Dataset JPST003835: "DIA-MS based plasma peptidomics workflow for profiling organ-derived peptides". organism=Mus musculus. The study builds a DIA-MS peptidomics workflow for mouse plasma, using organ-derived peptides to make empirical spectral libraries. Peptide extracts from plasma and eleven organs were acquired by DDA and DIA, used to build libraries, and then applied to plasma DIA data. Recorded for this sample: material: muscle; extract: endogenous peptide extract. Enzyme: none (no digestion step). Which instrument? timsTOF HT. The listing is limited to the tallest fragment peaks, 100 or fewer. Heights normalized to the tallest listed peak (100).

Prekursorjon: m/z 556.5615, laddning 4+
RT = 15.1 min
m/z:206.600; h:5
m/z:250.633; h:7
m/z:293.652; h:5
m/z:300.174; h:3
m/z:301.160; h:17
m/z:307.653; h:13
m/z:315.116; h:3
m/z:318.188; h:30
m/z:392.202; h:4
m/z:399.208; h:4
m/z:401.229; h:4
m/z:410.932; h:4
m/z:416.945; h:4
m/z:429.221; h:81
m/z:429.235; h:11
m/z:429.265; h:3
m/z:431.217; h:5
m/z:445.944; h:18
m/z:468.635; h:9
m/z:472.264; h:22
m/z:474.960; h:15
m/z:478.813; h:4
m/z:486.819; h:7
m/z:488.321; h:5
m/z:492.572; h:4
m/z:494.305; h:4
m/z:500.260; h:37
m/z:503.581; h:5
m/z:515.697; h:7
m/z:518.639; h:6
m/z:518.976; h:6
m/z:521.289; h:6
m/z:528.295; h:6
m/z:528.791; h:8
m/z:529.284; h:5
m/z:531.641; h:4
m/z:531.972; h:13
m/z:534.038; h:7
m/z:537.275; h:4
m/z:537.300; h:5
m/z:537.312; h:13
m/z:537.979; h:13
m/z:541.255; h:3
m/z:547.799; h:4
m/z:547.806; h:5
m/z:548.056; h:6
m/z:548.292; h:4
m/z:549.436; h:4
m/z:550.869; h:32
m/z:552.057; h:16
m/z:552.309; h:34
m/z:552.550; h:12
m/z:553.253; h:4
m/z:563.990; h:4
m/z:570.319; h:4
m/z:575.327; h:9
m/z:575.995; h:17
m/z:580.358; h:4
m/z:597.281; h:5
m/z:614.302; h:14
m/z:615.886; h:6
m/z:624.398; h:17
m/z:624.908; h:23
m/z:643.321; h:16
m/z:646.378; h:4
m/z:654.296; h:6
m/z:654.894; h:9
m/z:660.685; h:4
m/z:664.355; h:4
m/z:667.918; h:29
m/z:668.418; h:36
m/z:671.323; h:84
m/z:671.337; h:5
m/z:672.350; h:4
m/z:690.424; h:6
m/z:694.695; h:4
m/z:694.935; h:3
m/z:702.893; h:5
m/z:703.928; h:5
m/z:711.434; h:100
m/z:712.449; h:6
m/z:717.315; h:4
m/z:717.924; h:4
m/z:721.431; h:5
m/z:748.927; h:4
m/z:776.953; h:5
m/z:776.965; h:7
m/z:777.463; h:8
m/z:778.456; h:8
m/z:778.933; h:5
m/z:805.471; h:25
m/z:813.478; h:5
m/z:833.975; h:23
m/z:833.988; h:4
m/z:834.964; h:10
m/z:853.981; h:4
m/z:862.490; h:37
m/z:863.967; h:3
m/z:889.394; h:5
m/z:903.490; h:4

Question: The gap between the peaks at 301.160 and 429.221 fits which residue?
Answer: A residue mass of 128.059, that of glutamine (Q), matches the observed gap of 128.061.

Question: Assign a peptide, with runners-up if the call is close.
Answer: RGSQAGGGMSSFKTRVKSRIL (99%)

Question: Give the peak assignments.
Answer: b4-NH3 2+ (206.600), b5 2+ (250.633), b3 (301.160), b7 2+ (307.653), a4 (401.229), b4 (429.221), a5 (472.264), y8 2+ (486.819), y4 (488.321), b5 (500.260), b15 3+ (503.581), y14 3+ (537.312), y9 2+ (550.869), parent-H2O 4+ (552.057), parent-NH3 4+ (552.309), b12-H2O 2+ (553.253), y16 3+ (575.327), b7-NH3 (597.281), b7 (614.302), y10-NH3 2+ (615.886), y10 2+ (624.398), b8-NH3 (654.296), y11 2+ (667.918), y11 2+ M+1 (668.418), b8 (671.323), y12 2+ (711.434), y13 2+ (776.953), y14 2+ (805.471), y15 2+ (833.975), y16-NH3 2+ (853.981), y16 2+ (862.490), b10 (889.394)